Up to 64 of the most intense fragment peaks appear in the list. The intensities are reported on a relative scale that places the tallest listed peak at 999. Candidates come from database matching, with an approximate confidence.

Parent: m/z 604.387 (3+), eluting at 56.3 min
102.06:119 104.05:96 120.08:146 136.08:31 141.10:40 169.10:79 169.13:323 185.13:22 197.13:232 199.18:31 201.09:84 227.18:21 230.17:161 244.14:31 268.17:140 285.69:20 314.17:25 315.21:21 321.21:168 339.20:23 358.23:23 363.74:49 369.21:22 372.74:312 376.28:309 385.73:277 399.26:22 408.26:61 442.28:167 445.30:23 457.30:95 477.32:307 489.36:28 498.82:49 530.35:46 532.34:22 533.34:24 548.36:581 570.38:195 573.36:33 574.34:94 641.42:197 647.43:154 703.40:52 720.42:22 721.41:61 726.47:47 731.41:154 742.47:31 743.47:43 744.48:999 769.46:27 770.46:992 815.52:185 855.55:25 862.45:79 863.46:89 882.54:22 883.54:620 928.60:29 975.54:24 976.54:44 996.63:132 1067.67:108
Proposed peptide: (tmt)-GAVLAELIAPVATK(tmt)
Confidence: 0.99
Chemical formula: C78[13C]8H149N17[15N]2O22 | Calculated mass: 1810.1334 Da | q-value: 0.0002 | Protein match: PTS sugar transporter subunit IIA (DQK91_20895, A0A6P1ZDZ3) | Position in protein: 22-35 | Species: Oceanidesulfovibrio marinus | Measured neutral mass: 1810.139 Da | Residues whose order the peaks leave open: G1-A2
Marked peaks:
744.48 → y5
770.46 → b6
883.54 → b7
548.36 → y3
169.13 → int PV-CO
372.74 → y5++
376.28 → y1
477.32 → y2
197.13 → int PV
641.42 → b5
570.38 → b4
815.52 → y6
230.17 → cleaved tag
647.43 → y4
268.17 → int APV
996.63 → b8
102.06 → immonium E
1067.67 → b9
457.30 → b3
201.09 → int AE
169.10 → int AP
408.26 → y6++
363.74 → y5-H2O++
726.47 → y5-H2O
530.35 → y3-H2O
141.10 → int AP-CO
199.18 → int LI-CO
742.47 → a6
928.60 → y7
314.17 → int LAE
855.55 → a7
358.23 → b2
339.20 → int APVA
185.13 → int LA
369.21 → int PVAT
399.26 → y6-H2O++
227.18 → int LI
315.21 → y4-H2O++

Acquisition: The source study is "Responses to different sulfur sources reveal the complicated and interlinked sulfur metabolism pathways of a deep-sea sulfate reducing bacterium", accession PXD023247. This one is from Oceanidesulfovibrio marinus. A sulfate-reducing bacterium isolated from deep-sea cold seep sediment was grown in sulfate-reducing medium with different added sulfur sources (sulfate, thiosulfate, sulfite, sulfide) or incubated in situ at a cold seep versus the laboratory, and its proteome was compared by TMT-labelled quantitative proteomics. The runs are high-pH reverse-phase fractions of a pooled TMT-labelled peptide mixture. Experimental condition: run type: fraction series; strain: CS1; material: cells. The protease here was trypsin. Mass spectrometer: Q Exactive Plus. Fragmentation method: HCD.